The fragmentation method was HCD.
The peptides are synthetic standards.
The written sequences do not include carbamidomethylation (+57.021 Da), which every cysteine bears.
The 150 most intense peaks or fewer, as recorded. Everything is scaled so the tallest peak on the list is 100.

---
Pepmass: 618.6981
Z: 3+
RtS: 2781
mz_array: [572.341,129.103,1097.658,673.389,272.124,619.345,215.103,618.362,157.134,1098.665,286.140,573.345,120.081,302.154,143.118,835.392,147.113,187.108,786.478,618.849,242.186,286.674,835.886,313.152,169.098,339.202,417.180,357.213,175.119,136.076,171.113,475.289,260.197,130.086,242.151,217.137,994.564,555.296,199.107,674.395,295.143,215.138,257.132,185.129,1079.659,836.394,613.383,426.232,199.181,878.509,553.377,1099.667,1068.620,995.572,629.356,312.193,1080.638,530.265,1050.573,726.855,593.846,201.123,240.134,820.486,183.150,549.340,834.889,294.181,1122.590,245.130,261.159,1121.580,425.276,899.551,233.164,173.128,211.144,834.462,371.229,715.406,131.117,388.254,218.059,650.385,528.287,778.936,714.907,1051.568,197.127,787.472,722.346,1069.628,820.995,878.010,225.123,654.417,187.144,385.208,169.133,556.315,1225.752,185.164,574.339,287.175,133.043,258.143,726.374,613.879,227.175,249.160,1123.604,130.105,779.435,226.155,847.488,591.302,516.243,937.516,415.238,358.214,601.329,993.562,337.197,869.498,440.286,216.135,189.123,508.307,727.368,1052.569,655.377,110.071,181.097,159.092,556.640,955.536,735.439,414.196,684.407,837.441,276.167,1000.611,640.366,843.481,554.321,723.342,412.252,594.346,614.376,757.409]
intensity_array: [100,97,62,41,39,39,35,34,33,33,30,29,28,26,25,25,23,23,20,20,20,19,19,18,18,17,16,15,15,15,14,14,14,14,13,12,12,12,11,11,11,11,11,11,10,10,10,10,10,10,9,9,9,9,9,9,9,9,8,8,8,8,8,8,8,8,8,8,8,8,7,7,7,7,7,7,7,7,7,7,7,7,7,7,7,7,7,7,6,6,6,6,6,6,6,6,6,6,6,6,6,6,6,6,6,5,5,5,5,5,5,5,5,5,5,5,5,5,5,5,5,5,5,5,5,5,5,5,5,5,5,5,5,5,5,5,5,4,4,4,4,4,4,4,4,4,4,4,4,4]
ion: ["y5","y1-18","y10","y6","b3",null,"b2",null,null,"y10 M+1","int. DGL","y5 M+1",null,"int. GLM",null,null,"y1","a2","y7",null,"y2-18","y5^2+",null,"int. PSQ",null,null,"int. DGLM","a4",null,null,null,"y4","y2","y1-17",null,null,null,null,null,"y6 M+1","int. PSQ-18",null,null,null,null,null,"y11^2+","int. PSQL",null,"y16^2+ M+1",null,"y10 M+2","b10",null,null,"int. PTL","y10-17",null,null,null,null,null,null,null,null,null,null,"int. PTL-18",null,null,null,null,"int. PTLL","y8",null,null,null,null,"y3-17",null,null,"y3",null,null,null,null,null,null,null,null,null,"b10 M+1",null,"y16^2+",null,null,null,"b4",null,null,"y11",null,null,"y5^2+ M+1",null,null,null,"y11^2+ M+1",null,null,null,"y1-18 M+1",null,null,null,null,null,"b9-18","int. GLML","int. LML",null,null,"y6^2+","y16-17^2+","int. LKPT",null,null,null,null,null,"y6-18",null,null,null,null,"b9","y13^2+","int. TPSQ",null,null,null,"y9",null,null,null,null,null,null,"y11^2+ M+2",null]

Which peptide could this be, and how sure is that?
VDGLMLKPTLLTPSQLK (confident, 99%)